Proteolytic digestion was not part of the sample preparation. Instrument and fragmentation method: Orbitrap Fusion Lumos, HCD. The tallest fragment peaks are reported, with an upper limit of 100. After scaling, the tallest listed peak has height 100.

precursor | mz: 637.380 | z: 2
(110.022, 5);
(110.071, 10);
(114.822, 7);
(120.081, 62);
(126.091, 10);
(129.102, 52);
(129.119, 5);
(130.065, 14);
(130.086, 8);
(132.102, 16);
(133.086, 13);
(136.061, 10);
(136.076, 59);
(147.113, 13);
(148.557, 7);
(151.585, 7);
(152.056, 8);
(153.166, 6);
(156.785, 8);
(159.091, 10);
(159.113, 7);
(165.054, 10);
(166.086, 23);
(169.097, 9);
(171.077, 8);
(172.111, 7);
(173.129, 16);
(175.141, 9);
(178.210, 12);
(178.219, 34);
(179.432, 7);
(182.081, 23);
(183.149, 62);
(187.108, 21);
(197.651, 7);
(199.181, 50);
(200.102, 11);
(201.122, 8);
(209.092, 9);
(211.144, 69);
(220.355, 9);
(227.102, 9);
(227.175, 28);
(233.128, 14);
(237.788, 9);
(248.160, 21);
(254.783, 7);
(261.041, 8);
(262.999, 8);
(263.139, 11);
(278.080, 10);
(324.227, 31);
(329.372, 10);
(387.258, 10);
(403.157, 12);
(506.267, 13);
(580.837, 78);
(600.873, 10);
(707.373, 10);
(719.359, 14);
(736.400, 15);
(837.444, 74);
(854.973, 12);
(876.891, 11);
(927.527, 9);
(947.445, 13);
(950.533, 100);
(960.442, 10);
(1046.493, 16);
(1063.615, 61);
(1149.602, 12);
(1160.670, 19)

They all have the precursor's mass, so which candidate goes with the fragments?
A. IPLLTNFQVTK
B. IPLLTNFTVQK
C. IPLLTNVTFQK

A, sequence IPLLTNFQVTK.

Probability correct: 99%
Fragment matches:
120.08  immonium F
129.10  y1-18
130.09  y1-17
147.11  y1
173.13  internal-VT-28
183.15  a2
199.18  internal-LL-28
201.12  internal-VT
211.14  b2
227.18  internal-LL
248.16  y2
324.23  b3
580.84  y10(2+)
736.40  y6
837.44  y7
927.53  b8
950.53  y8
1063.62  y9
1160.67  y10